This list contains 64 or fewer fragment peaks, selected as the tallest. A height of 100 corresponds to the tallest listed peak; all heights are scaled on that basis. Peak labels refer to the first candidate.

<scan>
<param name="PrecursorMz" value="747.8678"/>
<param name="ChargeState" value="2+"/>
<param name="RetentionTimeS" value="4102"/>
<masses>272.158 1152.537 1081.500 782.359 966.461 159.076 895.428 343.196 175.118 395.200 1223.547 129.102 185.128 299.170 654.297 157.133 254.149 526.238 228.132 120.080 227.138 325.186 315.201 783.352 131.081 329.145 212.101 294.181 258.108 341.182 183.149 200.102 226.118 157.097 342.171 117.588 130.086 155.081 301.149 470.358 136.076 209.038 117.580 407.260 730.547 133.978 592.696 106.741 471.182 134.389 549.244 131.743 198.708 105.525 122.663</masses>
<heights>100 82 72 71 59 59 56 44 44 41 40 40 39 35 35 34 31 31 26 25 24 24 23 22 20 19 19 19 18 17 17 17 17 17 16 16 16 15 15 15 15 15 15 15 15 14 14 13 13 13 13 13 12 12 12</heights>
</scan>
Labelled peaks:
- a2, 131.081
- Imm-Y, 136.076
- internal-AL-CO, 157.133
- b2, 159.076
- y1, 175.118
- internal-AL, 185.128
- b3-H2O, 254.149
- internal-AAD, 258.108
- b3, 272.158
- a4, 315.201
- b4-H2O, 325.186
- internal-AADA, 329.145
- b4, 343.196
- y3, 395.200
- y4, 526.238
- y5, 654.297
- y6, 782.359
- y9, 1081.500
- y10, 1152.537
Proposed peptide: SALAADALQQMGYR
Certainty: near certain, 99%
Precursor mass error: -5.8 ppm
Precursor neutral mass: 1493.721 Da
Order not shown by the fragments: S1-A2, D6-L8, G12-Y13

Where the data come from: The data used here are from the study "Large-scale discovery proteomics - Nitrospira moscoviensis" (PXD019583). Sample from Nitrospira moscoviensis. Experimental condition: run type: fraction series; strain: M-1; genome: NZ_CP011801.1; material: cells; medium: NOB mineral salts medium with nitrite; setting: membrane bioreactor, steady state; extract: soluble protein fraction, high pH reversed-phase fractionated; fraction: high pH fraction 5. The digesting enzyme was trypsin. Measurements were performed with Q Exactive as the instrument.